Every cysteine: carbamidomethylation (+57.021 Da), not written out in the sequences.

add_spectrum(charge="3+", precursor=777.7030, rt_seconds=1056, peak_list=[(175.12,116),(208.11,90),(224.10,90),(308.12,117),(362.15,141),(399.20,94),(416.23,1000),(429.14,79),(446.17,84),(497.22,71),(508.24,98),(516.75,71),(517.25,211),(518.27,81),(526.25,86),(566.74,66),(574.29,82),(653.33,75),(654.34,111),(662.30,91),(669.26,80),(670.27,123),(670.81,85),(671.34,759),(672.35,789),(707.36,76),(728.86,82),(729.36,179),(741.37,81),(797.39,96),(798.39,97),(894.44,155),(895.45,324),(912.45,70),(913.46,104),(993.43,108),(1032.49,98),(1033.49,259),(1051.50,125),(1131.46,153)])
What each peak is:
y1	175.12
y4	416.23
y6	574.29
y7	671.34
y10	912.45
y4-NH3	399.20
y9-H2O	797.39
y10-H2O	894.44
internal SGY	308.12
y9-H2O isotope	798.39
Top candidate: GEPPKSGERSGYSSPGSPGTPGSR
Probability: 90%
Lower-ranked matches: none in contention
Chemical formula: C96H151N31O37; Calculated monoisotopic mass: 2330.0887 Da; Mass error: -0.7 ppm; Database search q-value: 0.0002; Measured neutral mass: 2330.087 Da

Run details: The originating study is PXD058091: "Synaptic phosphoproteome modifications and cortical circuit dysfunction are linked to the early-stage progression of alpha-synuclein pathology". The sample is from Mus musculus. Sample conditions: strain: C57; material: sensorimotor cortex homogenate; treatment: monomeric alpha-synuclein (control); time: 3 months post-injection; extract: phosphopeptide enrichment (PolyMAC). Proteolytic enzyme: trypsin. Recorded with HCD fragmentation (instrument: Orbitrap Fusion Lumos).